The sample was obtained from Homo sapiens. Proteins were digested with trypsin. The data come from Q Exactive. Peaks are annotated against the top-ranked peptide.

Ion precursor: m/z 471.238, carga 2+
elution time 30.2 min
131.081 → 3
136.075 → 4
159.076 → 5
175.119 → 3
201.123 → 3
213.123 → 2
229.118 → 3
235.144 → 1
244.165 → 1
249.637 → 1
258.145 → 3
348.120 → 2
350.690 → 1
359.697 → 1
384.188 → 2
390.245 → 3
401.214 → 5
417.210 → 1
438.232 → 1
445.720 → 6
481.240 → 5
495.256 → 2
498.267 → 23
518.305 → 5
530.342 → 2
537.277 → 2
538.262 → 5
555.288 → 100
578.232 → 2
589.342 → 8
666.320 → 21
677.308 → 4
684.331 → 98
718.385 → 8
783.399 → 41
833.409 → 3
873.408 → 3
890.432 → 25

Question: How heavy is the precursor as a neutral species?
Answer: With 1.00728 as the proton mass, (m/z − 1.00728) × 2 = 940.461 Da.

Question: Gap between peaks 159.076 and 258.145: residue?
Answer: Spacing 99.069 -> valine (V), residue mass 99.068.

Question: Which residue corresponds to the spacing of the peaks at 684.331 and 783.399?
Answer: Observed 99.068, residue mass 99.068, matched to valine (V).

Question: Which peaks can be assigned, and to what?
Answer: [(175.119, "y1 +R"), (401.214, "y3 +PE"), (498.267, "y4 +P"), (249.637, "y4^2+"), (555.288, "y5 +G"), (684.331, "y6 +E"), (783.399, "y7 +V"), (159.076, "b2 +SA"), (258.145, "b3 +V"), (384.188, "y3-NH3"), (481.240, "y4-NH3"), (537.277, "y5-H2O"), (538.262, "y5-NH3"), (666.320, "y6-H2O"), (131.081, "a2"), (201.123, "int VE-CO"), (229.118, "int VE")]

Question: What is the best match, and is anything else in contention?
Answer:
#1 SAVEGPPER: 0.99

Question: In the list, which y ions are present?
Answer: y1, y3, y4, y5, y6 and y7.